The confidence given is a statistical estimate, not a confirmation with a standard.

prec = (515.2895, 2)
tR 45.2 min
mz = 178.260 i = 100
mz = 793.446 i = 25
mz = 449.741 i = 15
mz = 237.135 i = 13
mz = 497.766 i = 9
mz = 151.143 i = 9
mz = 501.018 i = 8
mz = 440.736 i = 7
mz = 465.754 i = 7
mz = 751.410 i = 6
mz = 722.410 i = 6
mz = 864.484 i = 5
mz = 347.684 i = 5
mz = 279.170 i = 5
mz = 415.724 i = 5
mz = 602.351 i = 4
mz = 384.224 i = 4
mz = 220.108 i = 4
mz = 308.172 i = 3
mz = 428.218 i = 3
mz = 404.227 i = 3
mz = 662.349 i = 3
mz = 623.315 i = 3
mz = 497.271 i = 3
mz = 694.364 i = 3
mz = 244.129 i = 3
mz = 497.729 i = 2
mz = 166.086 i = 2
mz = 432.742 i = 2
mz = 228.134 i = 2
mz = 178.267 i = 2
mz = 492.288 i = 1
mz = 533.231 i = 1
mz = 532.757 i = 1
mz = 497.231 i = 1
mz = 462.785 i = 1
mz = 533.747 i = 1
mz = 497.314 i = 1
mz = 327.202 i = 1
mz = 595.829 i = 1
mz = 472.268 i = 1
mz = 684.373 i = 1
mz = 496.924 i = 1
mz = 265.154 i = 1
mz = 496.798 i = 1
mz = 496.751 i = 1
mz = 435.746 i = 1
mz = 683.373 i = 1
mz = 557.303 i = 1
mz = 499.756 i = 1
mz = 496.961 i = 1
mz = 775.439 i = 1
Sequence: VHASLDKFL (0.99)
Calculated monoisotopic mass: 1028.5655 Da
Precursor error: -1.0 ppm
Residues the ladder does not order: S4-D6
Peaks accounted for: 279.170 y2; 722.410 y6; 793.446 y7; 465.754 y8^2; 237.135 b2; 308.172 b3; 623.315 b6; 751.410 b7; 449.741 b8^2; 775.439 y7-18; 440.736 b8-18^2

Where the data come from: organism=Homo sapiens. Conditions of this sample: material: brain tumor tissue; clinical group: medulloblastoma; extract: HLA class I immunoprecipitation (W6/32). Digestion enzyme: none used. Acquisition details: instrument Orbitrap Fusion Lumos, fragmentation CID.